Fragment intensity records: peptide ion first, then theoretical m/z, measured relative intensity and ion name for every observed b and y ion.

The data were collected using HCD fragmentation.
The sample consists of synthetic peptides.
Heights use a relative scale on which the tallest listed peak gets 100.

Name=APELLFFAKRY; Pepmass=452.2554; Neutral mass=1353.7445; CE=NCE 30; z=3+
# m/z,intensità %,assegnazione
169.097,20,b2
269.161,5,y4^2
298.140,10,b3
342.695,23,y5^2
411.224,8,b4
416.229,35,y6^2
466.277,18,y3
472.771,38,y7^2
524.308,8,b5
529.313,50,y8^2
537.314,80,y4
593.835,60,y9^2
642.361,40,y10^2
671.376,3,b6
684.383,100,y5
831.451,95,y6
944.535,40,y7
1057.619,12,y8
1186.662,5,y9

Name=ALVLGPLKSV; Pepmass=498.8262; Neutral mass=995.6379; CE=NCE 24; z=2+
# m/z,intensità %,assegnazione
118.086,3,y1
185.128,49,b2
205.118,9,y2
284.197,70,b3
333.213,8,y3
357.231,3,y7^2
397.281,16,b4
406.766,23,y8^2
440.287,2,b9^2
454.302,11,b5
463.308,2,y9^2
543.350,32,y5
600.372,100,y6
664.439,3,b7
713.456,72,y7
792.534,5,b8
812.524,32,y8
879.566,7,b9

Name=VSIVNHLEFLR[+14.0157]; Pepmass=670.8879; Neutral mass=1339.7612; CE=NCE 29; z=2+
# m/z,intensità %,assegnazione
187.108,13,b2
189.135,28,y1
300.192,24,b3
302.219,11,y2
399.260,6,b4
414.740,17,y6^2
449.287,12,y3
471.761,26,y7^2
521.296,43,y8^2
577.838,42,y9^2
578.330,33,y4
621.354,53,y10^2
650.362,11,b6
691.414,48,y5
763.446,4,b7
828.473,47,y6
892.489,4,b8
942.516,100,y7
1041.584,41,y8
1154.668,4,y9
1241.700,4,y10

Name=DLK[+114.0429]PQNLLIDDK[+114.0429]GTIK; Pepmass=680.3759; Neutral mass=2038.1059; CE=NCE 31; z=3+
# m/z,intensità %,assegnazione
147.113,11,y1
229.118,14,b2
260.197,5,y2
361.245,4,y3
405.709,6,b6^2
418.266,11,y4
462.251,7,b7^2
471.256,94,b3
502.275,14,y8^2
660.404,23,y5
696.367,11,b5
775.431,24,y6
784.936,74,y13^2
810.410,20,b6
811.431,8,b12^2
890.458,86,y7
906.005,20,y14^2
923.495,25,b7
1003.542,100,y8
1036.579,11,b8
1116.626,45,y9
1229.710,6,y10
1343.753,8,y11

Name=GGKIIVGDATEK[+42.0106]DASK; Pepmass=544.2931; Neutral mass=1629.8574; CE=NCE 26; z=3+
# m/z,intensità %,assegnazione
147.113,9,y1
234.145,15,y2
243.145,10,b3
284.694,3,b6^2
295.661,5,y5^2
305.182,12,y3
356.229,23,b4
360.182,7,y6^2
370.719,15,b8^2
406.237,7,b9^2
410.706,53,y7^2
420.209,23,y4
446.225,9,y8^2
456.761,11,b10^2
469.313,44,b5
568.382,44,b6
581.783,5,y11^2
590.314,76,y5
625.403,12,b7
663.849,1,b13^2
719.357,100,y6
740.430,56,b8
811.467,35,b9
820.405,85,y7
891.442,14,y8
912.515,6,b10
1006.469,4,y9
1041.557,3,b11
1063.490,12,y10

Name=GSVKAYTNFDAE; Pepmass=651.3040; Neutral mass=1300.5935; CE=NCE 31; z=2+
# m/z,intensità %,assegnazione
145.061,6,b2
148.060,100,y1
219.098,94,y2
244.129,3,b3
334.124,16,y3
372.224,9,b4
411.211,5,b8^2
443.261,33,b5
481.193,6,y4
484.745,4,b9^2
542.259,6,b10^2
577.777,2,b11^2
579.277,2,y10^2
595.236,2,y5
606.325,46,b6
707.372,25,b7
821.415,51,b8
968.484,10,b9
1058.479,4,y9
1083.510,42,b10
1154.548,8,b11

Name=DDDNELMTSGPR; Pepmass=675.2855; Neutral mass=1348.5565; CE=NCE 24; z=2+
# m/z,intensità %,assegnazione
175.119,2,y1
231.061,13,b2
272.172,8,y2
329.193,26,y3
346.088,11,b3
416.225,26,y4
460.131,13,b4
517.273,69,y5
560.259,3,y10^2
589.174,41,b5
648.313,100,y6
702.258,19,b6
761.397,79,y7
833.298,8,b7
890.440,23,y8
934.346,3,b8
1004.483,13,y9
1021.378,2,b9
1119.510,7,y10

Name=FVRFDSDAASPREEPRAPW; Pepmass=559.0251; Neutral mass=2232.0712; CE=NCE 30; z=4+
# m/z,intensità %,assegnazione
205.097,14,y1
302.150,14,y2
333.174,8,b5^2
434.203,15,b7^2
469.722,8,b8^2
569.294,35,y9^2
612.810,59,y10^2
626.341,24,y5
648.328,100,y11^2
662.985,34,y17^3
665.341,16,b5
683.847,54,y12^2
696.008,33,y18^3
741.360,33,y13^2
752.373,11,b6
784.876,13,y14^2
842.390,8,y15^2
867.400,27,b7
938.437,9,b8

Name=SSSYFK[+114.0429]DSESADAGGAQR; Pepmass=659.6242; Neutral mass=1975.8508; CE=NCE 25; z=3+
# m/z,intensità %,assegnazione
175.071,20,b2
175.119,4,y1
244.632,1,y5^2
262.103,6,b3
280.151,4,y6^2
303.178,5,y2
337.664,5,y7^2
373.183,3,y8^2
374.215,6,y3
407.690,2,b6^2
416.699,3,y9^2
425.167,7,b4
431.236,24,y4
481.220,2,y10^2
488.258,100,y5
524.736,3,y11^2
559.295,51,y6
572.235,7,b5
573.241,7,b9^2
582.250,1,y12^2
616.757,5,b10^2
652.276,3,b11^2
674.322,85,y7
703.319,34,y13^2
709.789,12,b12^2
745.359,28,y8
773.818,1,b14^2
776.853,51,y14^2
814.373,14,b6
832.391,33,y9
858.385,21,y15^2
901.901,37,y16^2
929.400,6,b7
945.417,4,y17^2
961.433,4,y10
1016.432,4,b8
1048.465,7,y11
1145.475,9,b9
1163.492,8,y12
1232.507,3,b10
1303.544,2,b11
1418.571,1,b12

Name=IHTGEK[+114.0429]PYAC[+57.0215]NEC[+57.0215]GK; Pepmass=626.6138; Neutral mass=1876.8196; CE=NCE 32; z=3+
# m/z,intensità %,assegnazione
147.113,4,y1
204.134,12,y2
251.150,87,b2
352.198,17,b3
364.165,30,y3
384.144,3,y6^2
390.704,8,b6^2
409.219,2,b4
419.663,2,y7^2
439.230,3,b7^2
493.208,13,y4
520.762,5,b8^2
538.262,16,b5
549.721,32,y9^2
556.280,8,b9^2
607.250,30,y5
670.790,17,y10^2
693.317,1,b11^2
757.838,9,b12^2
763.822,2,y12^2
767.281,74,y6
780.400,21,b6
814.346,10,y13^2
838.318,98,y7
882.875,5,y14^2
1001.382,33,y8
1040.516,3,b8
1098.434,100,y9
1111.553,2,b9

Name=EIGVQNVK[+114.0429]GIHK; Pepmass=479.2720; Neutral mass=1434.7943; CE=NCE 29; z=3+
# m/z,intensità %,assegnazione
147.113,20,y1
243.134,7,b2
284.172,26,y2
348.711,10,y5^2
397.256,4,y3
398.245,10,y6^2
454.277,51,y4
455.267,25,y7^2
519.296,53,y8^2
527.282,1,b5
568.830,21,y9^2
597.341,100,y10^2
641.325,1,b6
645.352,1,b11^2
653.883,4,y11^2
696.415,39,y5
740.394,3,b7
795.484,13,y6
909.526,23,y7
1037.585,6,y8

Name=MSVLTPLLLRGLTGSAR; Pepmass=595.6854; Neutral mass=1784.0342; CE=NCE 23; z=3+
# m/z,intensità %,assegnazione
219.080,21,b2
318.148,19,b3
431.232,9,b4
465.778,2,y9^2
532.280,7,b5
578.862,1,y11^2
627.388,91,y12^2
677.912,95,y13^2
734.454,100,y14^2
783.988,56,y15^2
827.504,55,y16^2

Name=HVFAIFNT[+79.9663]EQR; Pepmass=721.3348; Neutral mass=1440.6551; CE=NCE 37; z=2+
# m/z,intensità %,assegnazione
175.119,40,y1
237.135,100,b2
303.178,29,y2
384.203,22,b3
432.220,21,y3
455.240,17,b4
1205.535,13,y9